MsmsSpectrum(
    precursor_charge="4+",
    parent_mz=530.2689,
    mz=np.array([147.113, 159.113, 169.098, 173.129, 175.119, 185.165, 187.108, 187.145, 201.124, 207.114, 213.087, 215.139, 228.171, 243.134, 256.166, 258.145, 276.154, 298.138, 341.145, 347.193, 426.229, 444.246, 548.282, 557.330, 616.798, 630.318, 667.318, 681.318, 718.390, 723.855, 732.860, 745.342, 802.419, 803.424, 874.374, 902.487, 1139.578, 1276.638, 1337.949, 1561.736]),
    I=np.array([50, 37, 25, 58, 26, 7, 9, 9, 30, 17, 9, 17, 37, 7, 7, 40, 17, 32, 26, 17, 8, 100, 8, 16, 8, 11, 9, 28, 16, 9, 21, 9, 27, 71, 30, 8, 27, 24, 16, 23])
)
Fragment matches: 147.11 y1, 276.15 y2, 347.19 y3, 444.25 y4, 557.33 y5, 732.86 y13 2+, 201.12 b2, 1561.74 b14, 258.15 y2-H2O, 723.86 y13-H2O 2+, 173.13 a2, 169.10 int(PA), 213.09 int(PD), 298.14 int(PAE), 341.15 int(PDQ)
Matches:
#1 VTPDQLPPLPAHQELPAEK and a calcium ion in place of two protons (+37.947 Da), position not fixed by the fragments [40%]
#2 something unlisted [60%]

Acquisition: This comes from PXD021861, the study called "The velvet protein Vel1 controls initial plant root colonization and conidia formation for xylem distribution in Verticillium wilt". Sampled organism(s): Verticillium dahliae JR2. Mycelium grown 72 h in potato dextrose medium; lysate GFP-Trap pull-down, glycine elution, chloroform-methanol precipitation, RapiGest, trypsin digestion, StageTip cleanup; nanoLC on PepMap C18 50 cm column, Q Exactive HF, HCD, label-free quantification. Recorded for this sample: strain: JR2; material: mycelium; medium: potato dextrose medium; time: 72 h growth; extract: GFP-Trap affinity pull-down. The digestion used trypsin. These spectra were measured on Q Exactive HF. Multiply charged fragments may be listed at their singly charged m/z, since the data were charge-deconvoluted.